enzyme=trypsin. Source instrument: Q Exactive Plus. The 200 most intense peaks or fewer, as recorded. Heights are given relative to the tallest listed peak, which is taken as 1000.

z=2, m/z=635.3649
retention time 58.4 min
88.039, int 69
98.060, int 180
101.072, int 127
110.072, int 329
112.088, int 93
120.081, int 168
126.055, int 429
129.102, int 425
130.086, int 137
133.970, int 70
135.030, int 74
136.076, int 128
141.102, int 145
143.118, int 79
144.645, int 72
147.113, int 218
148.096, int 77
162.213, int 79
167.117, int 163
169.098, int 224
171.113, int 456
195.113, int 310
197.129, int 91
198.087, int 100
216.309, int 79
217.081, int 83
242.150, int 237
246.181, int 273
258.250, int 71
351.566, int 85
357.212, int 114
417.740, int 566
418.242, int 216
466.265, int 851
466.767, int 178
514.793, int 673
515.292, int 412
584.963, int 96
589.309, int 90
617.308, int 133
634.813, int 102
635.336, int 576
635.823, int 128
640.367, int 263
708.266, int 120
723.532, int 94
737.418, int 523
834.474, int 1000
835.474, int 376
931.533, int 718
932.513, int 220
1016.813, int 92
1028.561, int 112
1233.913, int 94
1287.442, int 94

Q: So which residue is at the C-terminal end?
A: Lysine (K)

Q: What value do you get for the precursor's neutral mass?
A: 1268.715 Da, the result of (m/z minus 1.00728) times 2.

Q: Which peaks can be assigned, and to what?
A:
147.113: y1
246.181: y2
640.367: y6
737.418: y7
834.474: y8
417.740: y8^2
931.533: y9
466.265: y9^2
514.793: y10^2
171.113: b2
242.150: b3
129.102: y1-18
130.086: y1-17
357.212: y3-18
143.118: a2
141.102: internal AP-28
167.117: internal PP-28
169.098: internal AP
195.113: internal PP
418.242: y8^2 isotope
466.767: y9^2 isotope
515.292: y10^2 isotope
835.474: y8 isotope

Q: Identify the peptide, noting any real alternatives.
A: VAAPPPPPPAEVK, probability 99%

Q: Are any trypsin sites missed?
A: It has none.